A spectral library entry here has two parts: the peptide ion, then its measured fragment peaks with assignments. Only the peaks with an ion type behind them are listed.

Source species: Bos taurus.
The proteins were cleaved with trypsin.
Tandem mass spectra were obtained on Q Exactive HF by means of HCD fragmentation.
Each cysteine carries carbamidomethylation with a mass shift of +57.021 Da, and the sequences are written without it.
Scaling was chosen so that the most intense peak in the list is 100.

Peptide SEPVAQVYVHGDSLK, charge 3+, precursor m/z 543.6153
147.113|27 y1
189.087|100 a2
217.082|36 b2
268.166|19 int. PVA
299.172|19 int. VAQ
347.229|11 y3
396.227|20 int. PVAQ
413.205|22 b4
471.590|10 y13+++
495.291|17 int. PVAQV
519.280|19 y5
608.819|17 y11++
656.336|33 y6
658.353|17 y12++
706.874|10 y13++
755.408|20 y7
918.470|34 y8
1017.534|28 y9
How sure: 0.99

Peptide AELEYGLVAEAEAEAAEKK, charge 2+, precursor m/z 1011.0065
201.088|35 b2
314.170|24 b3
443.215|26 b4
663.291|16 b6
776.374|32 b7
875.444|24 b8
946.481|31 b9
1075.530|50 b10
1146.558|100 b11
1245.632|75 y12
1415.722|51 y14
1578.797|34 y15
How sure: 0.99

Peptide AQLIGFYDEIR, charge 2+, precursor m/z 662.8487
175.119|33 y1
183.076|19 b2-NH3
200.103|100 b2
288.204|13 y2
313.187|53 b3
417.242|9 y3
695.333|9 y5
842.406|10 y6
899.431|67 y7
1012.509|43 y8
1125.589|28 y9
How sure: 0.99

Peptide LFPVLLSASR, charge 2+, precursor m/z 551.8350
175.118|41 y1
233.165|48 a2
310.212|22 int. PVL
420.220|45 y4
421.758|44 y8++
533.304|54 y5
646.386|100 y6
745.456|26 y7
842.513|84 y8
How sure: 0.99